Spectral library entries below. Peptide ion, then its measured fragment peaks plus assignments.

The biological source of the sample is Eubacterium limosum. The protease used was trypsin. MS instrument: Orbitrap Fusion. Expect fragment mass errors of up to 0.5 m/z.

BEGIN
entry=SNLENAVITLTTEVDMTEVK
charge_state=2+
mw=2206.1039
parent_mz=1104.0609
mz	I	assignment
375.24	16	y3
604.96	8
629.24	12	b6
683.34	8
694.23	13
710.35	7	b7-H2O
711.24	28	b7-NH3
722.30	31	y6
723.31	8	y6 M+1
728.32	11	b7
807.35	14
821.42	21	y7
823.67	8
824.57	26
841.51	15	b8
842.57	9	b8 M+1
905.07	8
907.70	10
923.05	8
924.48	9	b9-H2O
942.59	14	b9
950.43	34	y8
1020.56	12
1022.15	18
1023.00	11
1037.55	25	b10-H2O
1038.55	13
1051.54	38	y9
1052.54	14	y9 M+1
1055.56	50	b10
1056.55	18	b10 M+1
1061.13	10
1063.57	8
1069.19	11
1069.83	7
1079.00	21
1086.02	14
1086.71	27
1095.24	8	precursor-H2O^2
1152.49	77	y10
1153.46	42	y10 M+1
1156.38	17
1157.46	8
1176.17	9
1239.62	8	b12-H2O
1240.59	7
1265.49	34	y11
1266.48	13	y11 M+1
1293.18	18
1321.22	8
1330.58	8
1366.63	100	y12
1367.71	56	y12 M+1
1368.71	15
1376.68	12
1449.11	7
1479.65	80	y13
1480.52	42	y13 M+1
1485.71	17	b14
1486.72	12	b14 M+1
1578.77	25	y14
1579.87	10	y14 M+1
1649.80	16	y15
1731.58	10
END
Reliability: almost certain

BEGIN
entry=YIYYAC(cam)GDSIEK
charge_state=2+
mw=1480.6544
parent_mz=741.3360
mz	I	assignment
249.07	26
265.14	4
277.18	20	b2
281.14	16
299.13	4
327.16	5
341.21	5
395.33	8
398.19	4
429.09	10
440.27	17	b3
476.40	9	y4
490.21	4
503.20	7
511.30	5
561.21	12
574.45	10	y5-NH3
575.44	11	a4
591.34	4	y5
603.38	79	b4
604.35	6	b4 M+1
617.58	4
631.18	14
646.36	11	a5
648.47	23	y6
649.40	7	y6 M+1
674.40	22	b5
675.46	4	b5 M+1
678.71	4
687.39	4
688.89	9
692.34	5
706.30	12
709.37	5
723.30	5
731.80	10
732.57	33	precursor-H2O^2
808.44	55	y7
809.52	12	y7 M+1
834.48	14	b6
835.48	4	b6 M+1
866.74	4
879.53	60	y8
880.52	20	y8 M+1
891.46	4	b7
918.11	8
921.68	7
922.58	4
1006.37	6	b8
1042.48	52	y9
1043.49	20	y9 M+1
1059.38	5
1060.54	7
1084.51	8
1146.55	8
1147.53	11
1188.48	6
1205.54	100	y10
1206.64	61
1207.65	8
1241.63	6
1333.73	4
1335.61	9	b11
1336.52	5	b11 M+1
END
Reliability: almost certain